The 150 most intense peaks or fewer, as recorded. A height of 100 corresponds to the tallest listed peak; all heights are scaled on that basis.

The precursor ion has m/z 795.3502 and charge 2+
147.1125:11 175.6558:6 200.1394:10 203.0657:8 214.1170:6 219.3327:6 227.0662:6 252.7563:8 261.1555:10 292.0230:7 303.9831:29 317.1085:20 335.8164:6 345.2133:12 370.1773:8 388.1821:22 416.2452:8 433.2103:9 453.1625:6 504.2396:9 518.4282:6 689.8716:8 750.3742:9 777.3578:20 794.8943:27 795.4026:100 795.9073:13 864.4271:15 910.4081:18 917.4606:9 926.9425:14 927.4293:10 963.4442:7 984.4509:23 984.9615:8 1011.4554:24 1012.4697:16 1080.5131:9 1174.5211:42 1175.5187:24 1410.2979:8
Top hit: SDGGVYTC(+57.02)FVENNK - very high
Mods: carbamidomethylation on C8; Formula: C67H100N18O25S; Calculated mass: 1588.6828 Da; Matched intensity: 29%; Bonds covered: 9 of 13; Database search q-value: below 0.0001; Source protein: Contactin-1 (CNTN1, Q28106); Organism: Bos taurus; Neutral mass: 1588.686 Da; Order taken from the database: S1-D2, F9-V10, E11-N12
Assignments:
* 1174.52 = y9
* 1011.46 = y8
* 1175.52 = y9 iso1
* 317.11 = b4
* 910.41 = y7
* 147.11 = y1
* 261.16 = y2
* 504.24 = y4
* 750.37 = y6
* 203.07 = b2
* 214.12 = internal GGV

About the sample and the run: The analysed material came from Bos taurus. Recorded for this sample: material: hypothalamic arcuate nucleus. The enzyme used for digestion was trypsin. The instrument was Q Exactive HF, and the fragmentation method was HCD.